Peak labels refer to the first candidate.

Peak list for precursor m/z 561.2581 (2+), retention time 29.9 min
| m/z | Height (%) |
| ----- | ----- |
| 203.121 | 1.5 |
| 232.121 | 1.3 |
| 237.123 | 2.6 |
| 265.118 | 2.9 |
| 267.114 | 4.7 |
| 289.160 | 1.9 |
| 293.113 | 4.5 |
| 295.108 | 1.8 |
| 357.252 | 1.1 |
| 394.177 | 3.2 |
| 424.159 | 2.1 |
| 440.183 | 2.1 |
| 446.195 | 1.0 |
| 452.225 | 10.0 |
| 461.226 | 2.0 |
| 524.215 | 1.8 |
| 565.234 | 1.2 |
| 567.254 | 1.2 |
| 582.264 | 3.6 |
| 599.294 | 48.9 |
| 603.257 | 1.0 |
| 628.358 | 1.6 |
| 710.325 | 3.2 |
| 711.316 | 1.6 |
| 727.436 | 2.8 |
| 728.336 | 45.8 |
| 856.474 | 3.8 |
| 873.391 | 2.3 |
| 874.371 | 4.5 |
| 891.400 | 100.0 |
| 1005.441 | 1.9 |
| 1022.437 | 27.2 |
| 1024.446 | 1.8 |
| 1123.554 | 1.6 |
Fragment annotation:
m/z 289.160: y2 +NR
m/z 452.225: y3 +Y
m/z 599.294: y4 +F
m/z 728.336: y5 +E
m/z 891.400: y6 +Y
m/z 1022.437: y7 +M
m/z 394.177: b3 +VMY
m/z 582.264: y4-NH3
m/z 710.325: y5-H2O
m/z 711.316: y5-NH3
m/z 873.391: y6-H2O
m/z 874.371: y6-NH3
m/z 203.121: a2
m/z 265.118: YE-CO internal
m/z 267.114: MY-CO internal
m/z 293.113: YE internal
m/z 295.108: MY internal
m/z 440.183: YEF internal
Candidates, best first:
#1 VMYEFYNR [0.99]
Modifications: none; Formula: C52H72N12O14S; Calculated monoisotopic mass: 1120.5012 Da; Intensity explained: 90%; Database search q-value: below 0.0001; Source protein: SusC-like TonB-dependent receptor (Fjoh_4814, A5FAF5); Location: 488-495; Organism: Flavobacterium johnsoniae; Measured neutral mass: 1120.502 Da

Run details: Biological source: Flavobacterium johnsoniae. The proteins were cleaved with trypsin. The mass spectrometer used for acquisition was timsTOF Pro.